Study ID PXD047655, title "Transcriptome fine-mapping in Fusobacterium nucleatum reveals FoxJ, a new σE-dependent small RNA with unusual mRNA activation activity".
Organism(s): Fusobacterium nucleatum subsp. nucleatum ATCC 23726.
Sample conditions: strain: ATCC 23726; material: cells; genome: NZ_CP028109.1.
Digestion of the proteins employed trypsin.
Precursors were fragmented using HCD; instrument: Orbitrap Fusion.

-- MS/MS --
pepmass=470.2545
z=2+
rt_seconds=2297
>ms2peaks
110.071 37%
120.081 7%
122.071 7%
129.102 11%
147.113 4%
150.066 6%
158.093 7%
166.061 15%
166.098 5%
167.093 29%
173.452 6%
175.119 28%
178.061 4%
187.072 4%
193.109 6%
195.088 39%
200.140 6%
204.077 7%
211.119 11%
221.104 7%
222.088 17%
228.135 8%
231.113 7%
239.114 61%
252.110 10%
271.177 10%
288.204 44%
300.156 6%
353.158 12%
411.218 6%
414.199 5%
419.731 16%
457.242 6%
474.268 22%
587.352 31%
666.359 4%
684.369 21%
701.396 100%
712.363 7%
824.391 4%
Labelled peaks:
175.119 → y1
288.204 → y2
474.268 → y4
587.352 → y5
701.396 → y6
419.731 → y7 2+
239.114 → b2
353.158 → b3
158.093 → y1-NH3
271.177 → y2-NH3
457.242 → y4-NH3
684.369 → y6-NH3
411.218 → y7-NH3 2+
221.104 → b2-H2O
211.119 → a2
187.072 → internal GE
200.140 → internal NL-CO
228.135 → internal NL
252.110 → internal HN
300.156 → internal LGE
414.199 → internal NLGE
110.071 → Imm-H
Putative peptide: THNLGELR (prob. 0.99)
Calculated monoisotopic mass: 938.4934 Da; Matched intensity: 71%; From protein: Aspartate--tRNA ligase (aspS, Q8RGJ4); Observed mass: 938.494 Da; Residues the ladder does not order: G5-E6